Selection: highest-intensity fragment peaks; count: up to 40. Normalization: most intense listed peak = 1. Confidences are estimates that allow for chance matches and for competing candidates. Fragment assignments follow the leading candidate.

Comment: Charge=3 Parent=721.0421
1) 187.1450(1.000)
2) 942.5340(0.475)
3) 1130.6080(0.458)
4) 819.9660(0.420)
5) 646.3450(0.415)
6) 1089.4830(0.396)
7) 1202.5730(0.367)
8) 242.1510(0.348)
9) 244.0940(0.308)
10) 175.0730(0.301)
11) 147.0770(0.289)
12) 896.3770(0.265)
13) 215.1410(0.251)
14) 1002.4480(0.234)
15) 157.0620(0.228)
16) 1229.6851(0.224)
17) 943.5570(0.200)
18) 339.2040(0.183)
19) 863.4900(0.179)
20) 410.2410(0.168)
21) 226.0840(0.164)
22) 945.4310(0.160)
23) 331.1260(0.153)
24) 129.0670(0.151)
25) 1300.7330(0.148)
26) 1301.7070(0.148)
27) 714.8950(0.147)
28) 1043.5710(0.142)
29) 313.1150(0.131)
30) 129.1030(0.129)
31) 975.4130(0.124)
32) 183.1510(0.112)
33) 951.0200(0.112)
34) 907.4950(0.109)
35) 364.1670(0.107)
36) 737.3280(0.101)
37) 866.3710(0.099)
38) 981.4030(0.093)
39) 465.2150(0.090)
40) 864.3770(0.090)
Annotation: 129.10: y1-H2O | 147.08: a2 | 157.06: b2-H2O | 175.07: b2 | 242.15: IQ internal | 244.09: b3-H2O | 331.13: b4-H2O | 339.20: PIQ internal | 410.24: PIQA internal | 646.35: y6 | 714.90: y14++ | 819.97: y16++ | 863.49: y17++ | 942.53: y9 | 1043.57: y10 | 1130.61: y11 | 1202.57: b13-NH3 | 1229.69: y12 | 1300.73: y13
Putative peptide: SSSSSSPIQAVSTPAKPETATK
Confidence in the match: 90%
PTMs: none
Matched intensity: 55%
Bond coverage: 10 of 21
Termini: one end was not made by the enzyme
Order not shown by the fragments: P7-I8, P14-K16, P17-K22

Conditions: Taxonomy: Arabidopsis thaliana. Soluble protein extracts from 6-day-old seedlings grown on plates with or without the plastid translation inhibitor lincomycin were analysed by DDA proteomics to find chloroplast transit peptide fragments. Wild type and gun1 mutants were compared; the runs here are wild type (Col-0) only. Sample conditions: strain: Col-0; genotype: wild type; material: seedlings (cotyledons); treatment: lincomycin; time: 6 days after sowing; extract: soluble protein fraction. Enzyme: trypsin. Analysis was carried out on Q Exactive.